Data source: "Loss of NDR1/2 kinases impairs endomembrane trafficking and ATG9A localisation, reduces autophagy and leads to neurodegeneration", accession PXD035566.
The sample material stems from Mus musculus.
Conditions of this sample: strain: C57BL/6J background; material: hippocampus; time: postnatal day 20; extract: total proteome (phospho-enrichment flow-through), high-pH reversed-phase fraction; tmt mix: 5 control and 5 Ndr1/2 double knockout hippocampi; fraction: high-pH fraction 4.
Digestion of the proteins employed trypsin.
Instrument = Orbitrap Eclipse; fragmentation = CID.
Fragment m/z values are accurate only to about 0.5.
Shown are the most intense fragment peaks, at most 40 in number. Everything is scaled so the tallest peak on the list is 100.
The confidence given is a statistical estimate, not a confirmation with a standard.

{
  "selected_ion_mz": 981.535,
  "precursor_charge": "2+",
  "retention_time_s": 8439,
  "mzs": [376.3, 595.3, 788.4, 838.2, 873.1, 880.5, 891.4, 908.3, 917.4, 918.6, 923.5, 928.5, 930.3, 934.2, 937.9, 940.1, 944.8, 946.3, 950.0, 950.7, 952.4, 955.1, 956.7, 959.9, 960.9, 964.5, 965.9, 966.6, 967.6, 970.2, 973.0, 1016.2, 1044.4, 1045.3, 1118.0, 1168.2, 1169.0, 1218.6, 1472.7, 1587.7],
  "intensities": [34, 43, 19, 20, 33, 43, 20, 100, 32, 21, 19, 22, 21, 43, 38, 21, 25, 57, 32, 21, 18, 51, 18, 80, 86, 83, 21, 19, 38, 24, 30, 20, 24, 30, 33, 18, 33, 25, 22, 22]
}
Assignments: [(376.3, "y1"), (946.3, "y6"), (1045.3, "y7"), (788.4, "b4"), (917.4, "b5"), (1016.2, "b6"), (928.5, "y6-18")]
What it could be:
1. (tmt)-YFTFEVQVLDDK(tmt) (confidence 90%)
PTMs: a TMT 6/10/11-plex tag on the N-terminus and a TMT 6/10/11-plex tag on K12
Molecular formula: C87[13C]8H142N16[15N]2O26
Share of listed intensity explained: 16%
Bond coverage: 4 of 11
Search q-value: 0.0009
Source protein: Cilia- and flagella-associated protein 20 (Cfap20, Q8BTU1)
Location: 86-97
Observed mass: 1961.055 Da
Order not fixed by the main ion series: Y1-F4, Q7-D11